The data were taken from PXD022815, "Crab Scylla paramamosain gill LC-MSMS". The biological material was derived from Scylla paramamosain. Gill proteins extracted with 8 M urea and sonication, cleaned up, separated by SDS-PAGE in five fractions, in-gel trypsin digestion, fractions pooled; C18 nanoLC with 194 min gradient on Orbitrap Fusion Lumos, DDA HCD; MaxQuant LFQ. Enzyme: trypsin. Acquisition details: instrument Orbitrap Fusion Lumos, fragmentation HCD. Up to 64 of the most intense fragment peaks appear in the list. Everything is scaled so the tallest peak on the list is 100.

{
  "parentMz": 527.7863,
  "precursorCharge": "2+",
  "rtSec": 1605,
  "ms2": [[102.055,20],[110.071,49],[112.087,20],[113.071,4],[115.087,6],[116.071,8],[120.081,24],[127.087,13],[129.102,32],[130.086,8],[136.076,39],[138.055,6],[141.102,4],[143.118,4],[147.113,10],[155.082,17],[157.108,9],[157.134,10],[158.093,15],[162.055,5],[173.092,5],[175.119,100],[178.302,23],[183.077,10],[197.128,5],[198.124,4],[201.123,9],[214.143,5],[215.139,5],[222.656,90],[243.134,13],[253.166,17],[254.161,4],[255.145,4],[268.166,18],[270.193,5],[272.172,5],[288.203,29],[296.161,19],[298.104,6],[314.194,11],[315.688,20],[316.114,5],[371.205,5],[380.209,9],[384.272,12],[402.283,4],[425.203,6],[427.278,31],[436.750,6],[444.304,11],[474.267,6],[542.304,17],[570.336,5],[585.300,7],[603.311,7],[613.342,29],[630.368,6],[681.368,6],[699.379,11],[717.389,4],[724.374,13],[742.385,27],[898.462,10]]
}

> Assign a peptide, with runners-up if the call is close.
[Gln->pyro-Glu]-QAIEADIRR (high)

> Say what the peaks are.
[(102.06, "imm. E"), (112.09, "imm. R-NH3"), (155.08, "a2+"), (157.11, "y1-H2O+"), (158.09, "y1-NH3+"), (175.12, "y1+"), (183.08, "b2+"), (268.17, "a3+"), (296.16, "b3+"), (298.10, "int. EAD-H2O"), (314.19, "y2-NH3+"), (315.69, "y5++"), (316.11, "int. EAD"), (371.21, "y6-H2O++"), (380.21, "y6++"), (425.20, "b4+"), (427.28, "y3-NH3+"), (436.75, "y7++"), (444.30, "y3+"), (542.30, "y4-NH3+"), (613.34, "y5-NH3+"), (630.37, "y5+"), (742.39, "y6-NH3+")]

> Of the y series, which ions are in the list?
y1, y3, y5, y6 and y7.

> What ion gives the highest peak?
For m/z 175.119, the assignment is y1+: the last residue (R), charge 1+.

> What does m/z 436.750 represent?
That peak, m/z 436.750, is y7++: the last 7 residues (IEADIRR), charge 2+.